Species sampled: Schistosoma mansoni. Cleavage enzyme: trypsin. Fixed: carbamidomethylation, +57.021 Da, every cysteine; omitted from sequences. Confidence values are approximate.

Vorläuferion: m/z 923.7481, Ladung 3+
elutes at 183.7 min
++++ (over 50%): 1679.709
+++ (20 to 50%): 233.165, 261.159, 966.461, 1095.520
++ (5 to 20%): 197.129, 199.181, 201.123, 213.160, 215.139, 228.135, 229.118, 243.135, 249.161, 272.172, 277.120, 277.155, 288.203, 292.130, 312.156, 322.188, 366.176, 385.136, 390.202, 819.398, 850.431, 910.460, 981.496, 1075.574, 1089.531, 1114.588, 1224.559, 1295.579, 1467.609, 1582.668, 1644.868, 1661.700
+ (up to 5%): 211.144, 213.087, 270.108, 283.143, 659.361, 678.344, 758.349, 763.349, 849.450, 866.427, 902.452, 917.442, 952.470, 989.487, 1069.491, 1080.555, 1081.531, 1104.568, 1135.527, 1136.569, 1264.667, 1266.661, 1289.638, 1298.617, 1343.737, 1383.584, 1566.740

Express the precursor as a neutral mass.
It is 2768.222 Da, since (m/z − 1.00728) × 3 gives that value.

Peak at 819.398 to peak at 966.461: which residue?
Taking the difference yields 147.063, in agreement with phenylalanine (F), residue mass 147.068.

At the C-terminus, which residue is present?
R, that is, arginine.

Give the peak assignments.
322.19 y2 +FR | 659.36 y5 +THV | 819.40 y6 +C | 966.46 y7 +F | 1095.52 y8 +E | 1224.56 y9 +E | 1295.58 y10 +A | 1467.61 y12 +GD | 1582.67 y13 +D | 1679.71 y14 +P | 261.16 b2 +FI | 390.20 b3 +E | 1661.70 y14-H2O | 233.17 a2 | 201.12 int(EV-CO) | 213.09 int(PD) | 215.14 int(IE-CO) | 229.12 int(EV) | 243.14 int(IE) | 270.11 int(PDG) | 277.12 int(EF) | 292.13 int(SGF) | 385.14 int(PDGD)

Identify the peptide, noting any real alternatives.
1) FIEVYSGFFPDGDAEEFCTHVFR	almost certain, 99%

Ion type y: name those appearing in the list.
y2, y5, y6, y7, y8, y9, y10, y12, y13 and y14.

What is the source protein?
Putative neuronal calcium sensor (A0A3Q0KH73), residues 51 to 73.

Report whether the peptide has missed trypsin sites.
Zero missed sites.